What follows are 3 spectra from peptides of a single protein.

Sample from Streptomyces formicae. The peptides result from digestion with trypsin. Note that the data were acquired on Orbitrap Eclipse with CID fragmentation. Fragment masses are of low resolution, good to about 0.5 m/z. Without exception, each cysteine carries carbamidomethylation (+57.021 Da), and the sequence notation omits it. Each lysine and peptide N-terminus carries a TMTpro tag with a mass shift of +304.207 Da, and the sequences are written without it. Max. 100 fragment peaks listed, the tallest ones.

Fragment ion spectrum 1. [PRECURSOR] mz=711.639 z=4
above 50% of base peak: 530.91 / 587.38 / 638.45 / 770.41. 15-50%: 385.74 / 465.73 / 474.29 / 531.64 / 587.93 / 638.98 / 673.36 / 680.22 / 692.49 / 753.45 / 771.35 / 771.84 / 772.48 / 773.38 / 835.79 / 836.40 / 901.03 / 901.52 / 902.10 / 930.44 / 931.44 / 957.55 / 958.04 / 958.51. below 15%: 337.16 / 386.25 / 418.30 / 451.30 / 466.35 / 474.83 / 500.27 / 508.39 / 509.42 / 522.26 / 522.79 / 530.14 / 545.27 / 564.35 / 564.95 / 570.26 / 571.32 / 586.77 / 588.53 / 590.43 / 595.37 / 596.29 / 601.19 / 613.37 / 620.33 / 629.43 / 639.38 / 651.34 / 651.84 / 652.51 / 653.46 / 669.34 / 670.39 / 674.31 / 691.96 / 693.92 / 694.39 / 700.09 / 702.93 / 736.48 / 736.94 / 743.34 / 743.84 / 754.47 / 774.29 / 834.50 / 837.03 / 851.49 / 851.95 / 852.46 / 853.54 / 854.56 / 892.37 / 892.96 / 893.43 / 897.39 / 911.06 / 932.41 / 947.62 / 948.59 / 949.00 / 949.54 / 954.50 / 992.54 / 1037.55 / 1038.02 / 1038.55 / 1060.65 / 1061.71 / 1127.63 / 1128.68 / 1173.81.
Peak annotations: {"y7": 770.41, "y7++": 385.74, "b14++": 901.03, "y7 isotope": 771.35, "y8++": 465.73, "b15++": 958.04, "y8": 930.44, "y14++": 771.84, "y15++": 835.79, "y8 isotope": 931.44, "y6": 673.36, "b13++": 851.49, "y16++ or b14-H2O++": 892.37, "b11++": 736.48, "b5": 834.50, "b4-H2O": 669.34, "b6": 947.62, "b7": 1060.65, "b3": 590.43, "y11++": 629.43, "y6 isotope": 674.31, "b16++": 1037.55, "y13++": 743.34, "b7 isotope": 1061.71, "b8": 1173.81, "y20++": 1127.63, "b1": 418.30}
Call: ITAPFLLLQGLDDVICPPGQSER (99%)

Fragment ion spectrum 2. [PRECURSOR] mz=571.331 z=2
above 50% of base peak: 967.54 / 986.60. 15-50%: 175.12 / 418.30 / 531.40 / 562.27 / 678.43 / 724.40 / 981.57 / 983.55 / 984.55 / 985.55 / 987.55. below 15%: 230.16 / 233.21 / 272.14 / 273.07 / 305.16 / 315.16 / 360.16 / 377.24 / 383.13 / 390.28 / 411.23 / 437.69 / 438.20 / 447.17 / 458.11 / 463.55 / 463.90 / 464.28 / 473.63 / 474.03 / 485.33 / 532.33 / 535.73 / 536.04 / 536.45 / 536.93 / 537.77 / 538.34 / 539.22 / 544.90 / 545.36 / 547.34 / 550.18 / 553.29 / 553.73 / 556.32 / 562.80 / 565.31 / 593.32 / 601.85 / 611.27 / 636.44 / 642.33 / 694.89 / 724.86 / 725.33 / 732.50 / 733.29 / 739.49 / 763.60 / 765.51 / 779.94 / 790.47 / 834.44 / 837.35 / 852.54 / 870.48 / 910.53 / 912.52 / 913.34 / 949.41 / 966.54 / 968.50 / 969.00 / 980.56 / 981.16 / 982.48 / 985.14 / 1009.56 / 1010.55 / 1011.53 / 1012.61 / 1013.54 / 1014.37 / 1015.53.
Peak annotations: {"b6": 967.54, "precursor-H2O++": 562.27, "b1": 418.30, "b3": 678.43, "y6": 724.40, "y1": 175.12, "b2": 531.40, "b4": 765.51, "y5": 611.27, "b5": 852.54, "y2-H2O": 272.14, "b6 isotope": 968.50, "y3-NH3": 360.16, "b2 isotope": 532.33, "y4-NH3": 447.17, "a1": 390.28, "y4": 464.28, "y5-H2O": 593.32, "b5-H2O": 834.44}
Call: LLFSSDR (99%)

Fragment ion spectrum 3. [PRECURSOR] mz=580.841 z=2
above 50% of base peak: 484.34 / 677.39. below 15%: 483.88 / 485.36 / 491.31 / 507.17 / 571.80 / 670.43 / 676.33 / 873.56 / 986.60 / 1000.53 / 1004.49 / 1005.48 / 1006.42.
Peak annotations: {"y4": 484.34, "b3": 677.39, "y4 isotope": 485.36, "precursor-H2O++": 571.80, "b1": 491.31, "b6": 986.60, "b5": 873.56, "y6": 670.43}
Call: WADPVLR (99%)

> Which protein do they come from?
Putative acyl-peptide hydrolase (KY5_6825, A0A291QK62).

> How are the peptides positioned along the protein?
WADPVLR (130-136), LLFSSDR (253-259), ITAPFLLLQGLDDVICPPGQSER (580-602).

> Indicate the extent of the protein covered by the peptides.
A total of 37 of 662 residues (6%).